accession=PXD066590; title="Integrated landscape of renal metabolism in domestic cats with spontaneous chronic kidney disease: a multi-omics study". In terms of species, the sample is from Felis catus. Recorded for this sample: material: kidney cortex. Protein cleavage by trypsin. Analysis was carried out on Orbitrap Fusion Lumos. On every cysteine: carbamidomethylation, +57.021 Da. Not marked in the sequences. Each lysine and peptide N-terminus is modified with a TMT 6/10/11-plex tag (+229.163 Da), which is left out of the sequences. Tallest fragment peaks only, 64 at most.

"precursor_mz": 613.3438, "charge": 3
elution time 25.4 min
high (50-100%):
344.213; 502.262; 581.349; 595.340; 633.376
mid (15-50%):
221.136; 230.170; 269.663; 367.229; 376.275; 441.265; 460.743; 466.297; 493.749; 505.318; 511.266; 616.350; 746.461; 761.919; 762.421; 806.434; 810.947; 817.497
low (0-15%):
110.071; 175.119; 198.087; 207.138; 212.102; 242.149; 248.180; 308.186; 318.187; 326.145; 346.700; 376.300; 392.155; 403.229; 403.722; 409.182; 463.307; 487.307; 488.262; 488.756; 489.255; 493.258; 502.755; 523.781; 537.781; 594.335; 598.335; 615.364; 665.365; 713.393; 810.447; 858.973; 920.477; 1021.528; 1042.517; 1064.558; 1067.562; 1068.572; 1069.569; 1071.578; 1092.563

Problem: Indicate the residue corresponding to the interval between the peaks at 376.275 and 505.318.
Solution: Between the peaks lies a gap of 129.043, matching glutamate (E), for which the residue mass is 129.043.

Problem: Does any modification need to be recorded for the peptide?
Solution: No modification to report.

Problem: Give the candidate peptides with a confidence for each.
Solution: HVEPNNTAIQEK - high

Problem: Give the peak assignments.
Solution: 110.071: immonium H, 212.102: PN internal, 230.170: whole tag, 242.149: IQ internal, 308.186: y(3)-H2O++, 326.145: PNN internal, 346.700: b(4)++, 367.229: b(1), 376.275: y(1), 403.722: b(5)++, 460.743: b(6)++, 466.297: b(2), 487.307: y(2)-H2O, 502.262: b(7)-H2O++, 502.755: b(7)-NH3++, 505.318: y(2), 511.266: b(7)++, 537.781: b(8)-H2O++, 595.340: b(3), 615.364: y(3)-H2O, 616.350: y(3)-NH3, 633.376: y(3), 746.461: y(4), 806.434: b(5), 817.497: y(5), 920.477: b(6), 1021.528: b(7), 1092.563: b(8)

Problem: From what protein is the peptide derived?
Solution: Hydroxyacylglutathione hydrolase, mitochondrial (IGFALS, A0ABI7WDT4), residues 234 to 245.

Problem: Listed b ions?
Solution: b1, b2, b3, b4, b5, b6, b7 and b8.

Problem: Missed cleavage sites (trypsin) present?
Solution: Zero missed sites.